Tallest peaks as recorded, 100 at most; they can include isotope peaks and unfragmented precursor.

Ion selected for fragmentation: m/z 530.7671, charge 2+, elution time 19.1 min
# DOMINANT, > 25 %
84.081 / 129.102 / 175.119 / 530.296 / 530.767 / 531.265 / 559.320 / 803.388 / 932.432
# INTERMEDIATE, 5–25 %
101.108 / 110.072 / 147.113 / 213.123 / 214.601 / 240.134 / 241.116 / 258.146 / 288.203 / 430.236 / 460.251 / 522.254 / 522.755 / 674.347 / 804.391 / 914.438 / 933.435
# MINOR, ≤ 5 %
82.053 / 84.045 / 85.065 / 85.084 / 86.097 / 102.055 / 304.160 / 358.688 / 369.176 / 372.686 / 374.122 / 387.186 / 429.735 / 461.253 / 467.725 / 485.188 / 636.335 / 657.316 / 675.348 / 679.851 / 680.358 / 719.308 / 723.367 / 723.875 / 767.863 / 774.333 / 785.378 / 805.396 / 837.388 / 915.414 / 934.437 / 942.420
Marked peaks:
ion	m/z
y1	175.119
y2	304.160
y4	460.251
y5	559.320
y6	674.347
y7	803.388
y8	932.432
b2	258.146
b3	387.186
y6-17	657.316
y7-18	785.378
b2-18	240.134
b2-17	241.116
b3-18	369.176
b4-17	485.188
a1	101.108
parent-17^2	522.254
parent^2	530.767
internal-EED	374.122
imm E-18	84.045
imm K-17	84.081
imm E	102.055
imm K-17 M+1	85.084
y4 M+1	461.253
parent-17^2 M+1	522.755
parent^2 M+1	531.265
y6 M+1	675.348
y7 M+1	804.391
y7 M+2	805.396
y8 M+1	933.435
y8 M+2	934.437
Top hit: KEEDVGVER
Chance of being right: 99%
Molecular formula: C43H73N13O18
Calculated mass: 1059.5197 Da
Mass error: -0.0 ppm
Bond coverage: 7 of 8
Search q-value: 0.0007
Measured neutral mass: 1059.520 Da
Order not fixed by the main ion series: G6-V7

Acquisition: Organism: Mus musculus. Recorded for this sample: material: nuclear extract; extract: GFP-trap immunoprecipitate. Protein cleavage by trypsin. These are HCD spectra acquired on Q Exactive HF-X.